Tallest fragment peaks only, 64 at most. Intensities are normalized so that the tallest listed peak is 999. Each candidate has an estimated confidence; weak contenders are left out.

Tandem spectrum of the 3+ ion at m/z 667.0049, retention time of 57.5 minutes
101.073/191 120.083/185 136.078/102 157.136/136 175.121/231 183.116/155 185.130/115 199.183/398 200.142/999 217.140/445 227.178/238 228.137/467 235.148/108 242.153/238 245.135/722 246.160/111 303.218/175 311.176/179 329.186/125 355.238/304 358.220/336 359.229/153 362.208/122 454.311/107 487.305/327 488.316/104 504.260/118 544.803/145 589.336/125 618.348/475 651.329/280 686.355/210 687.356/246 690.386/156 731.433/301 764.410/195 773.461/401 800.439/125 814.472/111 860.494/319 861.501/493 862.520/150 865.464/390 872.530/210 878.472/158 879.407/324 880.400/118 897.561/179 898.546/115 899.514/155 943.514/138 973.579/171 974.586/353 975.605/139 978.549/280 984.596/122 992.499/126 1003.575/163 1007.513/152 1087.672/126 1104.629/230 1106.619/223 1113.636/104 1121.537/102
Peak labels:
101.073: imm. Q
175.121: y1
246.160: y2
487.305: y4
504.260: y8^2
618.348: y5
731.433: y6
814.472: y7-CH4SO
878.472: y7
879.407: b8
943.514: y8-CH4SO
992.499: b9
1007.513: y8
1121.537: b10
Likeliest peptide: LDHLNDNGLEM(ox)LMQIAR (99%)
Mods: oxidation on M11; Theoretical neutral mass: 1997.9663 Da; Precursor mass error: +13.3 ppm; Explained intensity: 19%; Bond coverage: 8 of 16; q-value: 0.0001; Source protein: Trehalose 6-phosphate phosphorylase (C122C_1552, A0ABM9V721); Position in protein: 444-460; Organism: Leuconostoc gasicomitatum; Order not shown by the fragments: L1-G8, Q14-I15
Probably co-isolated: MLIIGLTGGIGTGK/2 at m/z 665.90, with b2 245.135, b3 358.220, y4 362.208, y7 589.336, y8 690.386, y10 860.494, y11 973.579

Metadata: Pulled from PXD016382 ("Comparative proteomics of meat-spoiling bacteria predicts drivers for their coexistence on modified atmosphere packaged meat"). Conditions of this sample: material: bacterial cells; medium: meat simulation medium; time: exponential growth phase. The protease here was trypsin. Instrument and fragmentation method: Q Exactive HF-X, HCD.